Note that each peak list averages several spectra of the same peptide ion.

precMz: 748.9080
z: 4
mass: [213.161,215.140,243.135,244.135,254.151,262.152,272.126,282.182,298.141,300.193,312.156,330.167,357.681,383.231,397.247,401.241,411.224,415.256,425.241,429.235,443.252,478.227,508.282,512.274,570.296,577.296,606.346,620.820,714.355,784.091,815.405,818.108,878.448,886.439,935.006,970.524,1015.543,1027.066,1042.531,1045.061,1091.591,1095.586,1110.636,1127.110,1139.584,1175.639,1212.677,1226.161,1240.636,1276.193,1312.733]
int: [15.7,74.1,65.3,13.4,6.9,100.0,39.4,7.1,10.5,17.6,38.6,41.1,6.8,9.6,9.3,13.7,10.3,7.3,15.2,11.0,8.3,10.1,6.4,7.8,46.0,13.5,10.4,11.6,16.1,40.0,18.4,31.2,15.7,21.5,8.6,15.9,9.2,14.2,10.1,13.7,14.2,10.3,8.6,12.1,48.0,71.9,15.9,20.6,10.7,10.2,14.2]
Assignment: IESLVTPAELALRYPVTPGVATHVTDSR
Posterior probability: 99%
PTMs: none | Cleavages seen: 19 of 27 | Protein match: Phospho-2-dehydro-3-deoxyheptonate aldolase, Trp-sensitive (aroH, P00887)
Peak assignments: 213.16 (internal-LV), 215.14 (a2+), 243.14 (b2+), 244.14 (b2+ isotope), 254.15 (internal-PGV), 262.15 (y2+), 282.18 (internal-SLV-H2O), 298.14 (internal-PAE), 300.19 (internal-SLV), 312.16 (b3-H2O+), 330.17 (b3+), 357.68 (y6++), 401.24 (internal-SLVT), 411.22 (internal-PAEL), 415.26 (a4+), 425.24 (b4-H2O+), 429.24 (internal-ESLV), 443.25 (b4+), 478.23 (y4+), 570.30 (y11++), 577.30 (y5+), 620.82 (y12++), 714.36 (y6+), 784.09 (y22+++), 815.41 (y7+), 886.44 (y8+), 935.01 (y17++), 970.52 (y18++), 1027.07 (y19++), 1042.53 (y10+), 1091.59 (y20++), 1127.11 (y21++), 1139.58 (y11+), 1175.64 (y22++), 1226.16 (y23++), 1240.64 (y12+)

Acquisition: Sample source (organism): Escherichia coli. Fragmented by HCD.